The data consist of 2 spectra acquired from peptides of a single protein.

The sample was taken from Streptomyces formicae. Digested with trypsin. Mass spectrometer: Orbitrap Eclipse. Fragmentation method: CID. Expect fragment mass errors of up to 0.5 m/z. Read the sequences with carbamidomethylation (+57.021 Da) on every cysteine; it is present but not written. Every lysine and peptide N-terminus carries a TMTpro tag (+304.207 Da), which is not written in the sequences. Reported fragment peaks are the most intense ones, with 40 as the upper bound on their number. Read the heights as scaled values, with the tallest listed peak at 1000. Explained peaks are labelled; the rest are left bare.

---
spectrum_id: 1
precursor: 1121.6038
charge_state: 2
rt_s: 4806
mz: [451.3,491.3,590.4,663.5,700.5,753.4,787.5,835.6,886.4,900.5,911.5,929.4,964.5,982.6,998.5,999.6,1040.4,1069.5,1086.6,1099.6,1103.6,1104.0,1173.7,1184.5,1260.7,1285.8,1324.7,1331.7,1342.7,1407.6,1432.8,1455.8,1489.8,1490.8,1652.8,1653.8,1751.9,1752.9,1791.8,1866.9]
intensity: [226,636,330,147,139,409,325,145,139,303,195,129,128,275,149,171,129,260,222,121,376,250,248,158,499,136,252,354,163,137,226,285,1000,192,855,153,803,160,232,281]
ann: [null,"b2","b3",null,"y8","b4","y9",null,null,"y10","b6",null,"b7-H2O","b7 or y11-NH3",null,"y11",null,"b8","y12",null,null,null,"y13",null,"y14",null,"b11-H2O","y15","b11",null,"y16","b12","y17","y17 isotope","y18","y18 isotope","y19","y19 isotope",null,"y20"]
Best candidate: ADVYGTASSSVLSGGLAAVGR - high

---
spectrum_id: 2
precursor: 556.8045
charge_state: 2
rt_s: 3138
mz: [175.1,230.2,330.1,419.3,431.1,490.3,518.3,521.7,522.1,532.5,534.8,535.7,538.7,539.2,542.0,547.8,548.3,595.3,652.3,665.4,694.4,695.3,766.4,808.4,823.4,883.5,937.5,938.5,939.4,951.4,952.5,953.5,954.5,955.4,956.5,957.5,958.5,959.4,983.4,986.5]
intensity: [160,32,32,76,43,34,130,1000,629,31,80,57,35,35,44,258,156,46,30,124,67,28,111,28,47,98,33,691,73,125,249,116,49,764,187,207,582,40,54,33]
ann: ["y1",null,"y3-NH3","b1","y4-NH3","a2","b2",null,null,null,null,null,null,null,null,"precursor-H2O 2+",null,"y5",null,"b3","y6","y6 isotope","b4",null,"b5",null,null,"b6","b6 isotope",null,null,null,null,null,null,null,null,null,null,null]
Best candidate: NVFTGDR - high

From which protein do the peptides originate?
PNPLA domain-containing protein (KY5_6746c, A0A291QJW7).

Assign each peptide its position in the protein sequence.
ADVYGTASSSVLSGGLAAVGR (38-58), NVFTGDR (137-143).

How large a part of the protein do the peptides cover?
28 out of 316 residues (9%).